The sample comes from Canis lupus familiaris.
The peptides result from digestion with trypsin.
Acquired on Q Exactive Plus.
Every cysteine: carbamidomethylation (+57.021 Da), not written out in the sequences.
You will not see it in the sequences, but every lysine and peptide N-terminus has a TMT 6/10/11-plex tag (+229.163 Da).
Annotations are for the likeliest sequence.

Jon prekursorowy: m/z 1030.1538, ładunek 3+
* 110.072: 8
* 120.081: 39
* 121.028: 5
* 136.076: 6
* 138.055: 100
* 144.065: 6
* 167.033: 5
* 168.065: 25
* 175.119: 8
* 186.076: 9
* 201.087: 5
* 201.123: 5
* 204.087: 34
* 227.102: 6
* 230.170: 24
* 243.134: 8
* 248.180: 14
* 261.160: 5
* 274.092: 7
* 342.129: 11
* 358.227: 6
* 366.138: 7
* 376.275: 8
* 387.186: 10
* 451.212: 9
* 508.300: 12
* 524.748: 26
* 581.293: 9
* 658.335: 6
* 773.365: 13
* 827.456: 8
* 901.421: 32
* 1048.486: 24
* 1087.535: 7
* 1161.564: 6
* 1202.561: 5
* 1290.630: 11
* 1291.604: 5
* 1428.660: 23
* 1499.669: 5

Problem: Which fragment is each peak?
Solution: 175.119 = y1 +R, 508.300 = y4 +PVH, 827.456 = y7 +ATF, 1087.535 = y9 +ME, 1202.561 = y10 +D, 1428.660 = y12 +PE, 1499.669 = y13 +A, 358.227 = b1 +Q, 658.335 = b4 +EGN, 773.365 = b5 +D, 901.421 = b6 +Q, 1048.486 = b7 +F, 1161.564 = b8 +L, 1290.630 = b9 +E, 342.129 = internal PED, 110.072 = imm. H, 120.081 = imm. F, 230.170 = whole tag

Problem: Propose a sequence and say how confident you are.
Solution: QEGNDQFLEVAEAPEDMEATFPVHR
Chance of being right: 0.99

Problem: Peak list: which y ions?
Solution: y1, y4, y7, y9, y10, y12 and y13.

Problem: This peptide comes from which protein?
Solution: Alpha-1-B glycoprotein (A1BG, A0A8I3MIF9), residues 246 to 270.

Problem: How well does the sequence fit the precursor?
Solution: -1.6 ppm, based on a calculated m/z of 1030.1555.

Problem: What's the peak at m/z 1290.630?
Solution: It is b9 at m/z 1290.630: the first 9 residues (QEGNDQFLE), charge 1+.